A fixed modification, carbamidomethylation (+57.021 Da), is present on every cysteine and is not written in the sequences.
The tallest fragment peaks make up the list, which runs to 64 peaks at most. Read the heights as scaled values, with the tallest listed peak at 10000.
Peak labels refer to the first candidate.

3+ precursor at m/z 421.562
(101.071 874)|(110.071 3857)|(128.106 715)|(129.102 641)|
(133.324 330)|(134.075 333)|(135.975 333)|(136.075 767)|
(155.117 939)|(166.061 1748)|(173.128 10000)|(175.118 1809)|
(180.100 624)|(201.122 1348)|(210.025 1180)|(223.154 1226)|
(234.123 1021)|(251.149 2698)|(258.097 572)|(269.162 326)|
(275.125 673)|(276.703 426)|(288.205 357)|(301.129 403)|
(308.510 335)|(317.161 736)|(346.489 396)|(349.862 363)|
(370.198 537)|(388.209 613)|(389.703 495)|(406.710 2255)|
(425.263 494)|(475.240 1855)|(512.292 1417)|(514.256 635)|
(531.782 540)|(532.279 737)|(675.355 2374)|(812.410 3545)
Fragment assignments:
- 175.118: y1 +R
- 288.205: y2 +L
- 425.263: y3 +H
- 512.292: y4 +S
- 675.355: y5 +Y
- 812.410: y6 +H
- 406.710: y6 2+
- 475.240: y7 2+ +H
- 317.161: y7 3+
- 531.782: y8 2+ +L
- 201.122: b2 +TV
- 173.128: a2
- 223.154: LH-CO internal
- 251.149: LH internal
- 275.125: HH internal
- 301.129: HY internal
- 388.209: LHH internal
- 110.071: immonium H
- 136.075: immonium Y
Top hit: TVLHHYSHLR
Confidence: 99%
Elemental formula: C57H87N19O14 | Monoisotopic mass: 1261.6680 Da | Cleavages seen: 8 of 9 | Precursor neutral mass: 1261.664 Da

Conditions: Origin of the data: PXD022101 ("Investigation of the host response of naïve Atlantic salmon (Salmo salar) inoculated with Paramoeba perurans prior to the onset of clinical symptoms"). Organism of origin: Salmo salar. Conditions of this sample: material: blood serum. Peptides were generated by digestion with trypsin. Instrument: Q Exactive (fragmentation by HCD).